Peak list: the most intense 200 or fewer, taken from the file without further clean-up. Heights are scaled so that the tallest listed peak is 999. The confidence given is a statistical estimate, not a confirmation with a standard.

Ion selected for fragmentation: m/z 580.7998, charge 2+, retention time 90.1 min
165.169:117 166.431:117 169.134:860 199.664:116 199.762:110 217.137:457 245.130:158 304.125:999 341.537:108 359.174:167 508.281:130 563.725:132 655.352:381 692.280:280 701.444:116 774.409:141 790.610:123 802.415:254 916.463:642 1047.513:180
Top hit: LMNFFVFSR
Certainty: near certain
PTMs: none
Error: +0.2 ppm
Bond coverage: 5 of 8
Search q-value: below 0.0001
Protein: Mesoderm-specific transcript homolog protein (MEST, Q2HJM9)
Location: 207-215
Species: Bos taurus
Measured neutral mass: 1159.585 Da
Residues the ladder does not order: V6-R9
Identified fragments: {"217.137": "a2", "245.130": "b2", "359.174": "b3", "508.281": "y4", "655.352": "y5", "802.415": "y6", "916.463": "y7", "1047.513": "y8"}

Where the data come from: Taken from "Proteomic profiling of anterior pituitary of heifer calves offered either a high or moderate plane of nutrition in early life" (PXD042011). Source organism: Bos taurus. Sample conditions: material: anterior pituitary; time: 21 weeks of age. Proteins were digested with trypsin. The measurements used Q Exactive HF as the mass spectrometer and HCD for fragmentation.